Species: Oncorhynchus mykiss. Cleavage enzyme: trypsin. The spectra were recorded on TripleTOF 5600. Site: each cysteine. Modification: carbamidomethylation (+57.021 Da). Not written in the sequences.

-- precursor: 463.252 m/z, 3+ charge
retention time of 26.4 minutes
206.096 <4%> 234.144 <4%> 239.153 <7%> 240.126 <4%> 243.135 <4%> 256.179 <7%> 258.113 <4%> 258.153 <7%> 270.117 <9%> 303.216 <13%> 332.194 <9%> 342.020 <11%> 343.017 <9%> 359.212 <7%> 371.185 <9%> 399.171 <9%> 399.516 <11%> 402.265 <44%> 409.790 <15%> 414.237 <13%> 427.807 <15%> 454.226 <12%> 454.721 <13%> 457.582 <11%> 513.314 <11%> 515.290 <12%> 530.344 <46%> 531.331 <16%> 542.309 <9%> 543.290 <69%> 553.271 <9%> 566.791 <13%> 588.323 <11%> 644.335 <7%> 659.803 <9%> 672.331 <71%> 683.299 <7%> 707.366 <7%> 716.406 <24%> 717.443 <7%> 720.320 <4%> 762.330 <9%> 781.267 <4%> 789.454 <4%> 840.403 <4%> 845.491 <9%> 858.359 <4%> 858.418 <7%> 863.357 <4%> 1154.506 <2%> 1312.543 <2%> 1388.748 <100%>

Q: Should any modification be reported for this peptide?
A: The answer is no.

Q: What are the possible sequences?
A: RVTGEEWQVRK (very high, 99%)

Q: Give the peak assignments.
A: 239.153: b2-NH3 | 256.179: b2 | 303.216: y2 | 414.237: y6-H2O²⁺ | 457.582: parent-NH3³⁺ | 513.314: y4-NH3 | 530.344: y4 | 543.290: b5 | 566.791: y9²⁺ | 672.331: b6 | 840.403: b7-H2O | 858.418: b7

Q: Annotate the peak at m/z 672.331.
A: It is b6 at m/z 672.331: the first 6 residues (RVTGEE), charge 1+.

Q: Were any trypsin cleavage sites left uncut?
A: 2 left uncut: after R1 and R10.